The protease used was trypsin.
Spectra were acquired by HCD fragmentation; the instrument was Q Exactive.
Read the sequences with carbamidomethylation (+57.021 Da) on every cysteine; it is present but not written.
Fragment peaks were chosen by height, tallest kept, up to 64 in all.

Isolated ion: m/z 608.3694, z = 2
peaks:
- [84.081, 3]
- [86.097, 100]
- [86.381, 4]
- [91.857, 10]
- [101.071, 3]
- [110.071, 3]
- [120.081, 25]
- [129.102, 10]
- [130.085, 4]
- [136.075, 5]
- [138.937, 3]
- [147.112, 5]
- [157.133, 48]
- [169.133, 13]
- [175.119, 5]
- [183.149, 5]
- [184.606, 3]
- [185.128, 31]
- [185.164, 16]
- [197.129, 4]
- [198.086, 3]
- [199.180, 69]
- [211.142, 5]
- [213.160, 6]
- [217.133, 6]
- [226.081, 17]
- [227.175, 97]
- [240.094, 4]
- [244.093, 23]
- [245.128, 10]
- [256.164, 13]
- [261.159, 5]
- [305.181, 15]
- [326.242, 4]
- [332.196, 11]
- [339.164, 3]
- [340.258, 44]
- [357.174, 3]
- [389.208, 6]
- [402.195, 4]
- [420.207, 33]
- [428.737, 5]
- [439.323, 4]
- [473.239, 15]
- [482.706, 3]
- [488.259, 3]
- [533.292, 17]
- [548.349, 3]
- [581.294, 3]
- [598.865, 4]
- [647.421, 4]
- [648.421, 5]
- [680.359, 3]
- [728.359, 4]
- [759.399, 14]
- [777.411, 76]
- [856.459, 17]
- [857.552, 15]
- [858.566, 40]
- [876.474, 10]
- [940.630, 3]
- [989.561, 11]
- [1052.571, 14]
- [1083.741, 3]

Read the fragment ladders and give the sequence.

The precursor ion (m/z 608.3694, charge 2+) has a neutral mass of 1214.724 Da.

Beginning at water plus a proton (19.018), read the y ions from the C-terminus:
y1 147.112: +128.094 = K
y3 305.181: +158.069 = a gap consistent with A + S, or G + T
y4 420.207: +115.026 = a gap consistent with D
y5 533.292: +113.085 = L/I
y6 680.359: +147.067 = F
y7 777.411: +97.052 = P
y8 876.474: +99.063 = V
y9 989.561: +113.087 = L/I
Taking the last y ion from MH+ leaves 226.17 = a gap consistent with L/I + L/I

For the b series, read from the N-terminus and start from a proton (1.007):
b2 227.175: +226.168 = a gap consistent with L/I + L/I
b3 340.258: +113.083 = L/I
b4 439.323: +99.065 = V

From these steps alone: [gap 226.168]LVPFL[gap 115.026][gap 158.069]K. Each L may be isoleucine.

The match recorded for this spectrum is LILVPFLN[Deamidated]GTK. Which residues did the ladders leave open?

226.168 Da is LI, whose residues add up to 226.168.
115.026 Da is N[Deamidated], whose residues add up to 115.027.
158.069 Da is GT, whose residues add up to 158.069.
Whole peptide: calculated 1214.727 Da, measured 1214.724.

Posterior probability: 99%
Assigned peaks: y1 (147.112); y3 (305.181); y4 (420.207); y5 (533.292); y6 (680.359); y7 (777.411); y7++ (389.208); y8 (876.474); y9 (989.561); b2 (227.175); b3 (340.258); b4 (439.323); y1-H2O (129.102); y1-NH3 (130.085); y4-H2O (402.195); y7-H2O (759.399); a2 (199.180); internal-VP-CO (169.133); internal-LV-CO (185.164); internal-VP (197.129); internal-LV (213.160); internal-PF-CO (217.133); internal-PF (245.128); internal-FL (261.159); internal-ILV (326.242); internal-PFLN[Deamidated] (473.239); imm(K-NH3) (84.081); imm(L/I) (86.097); imm(F) (120.081)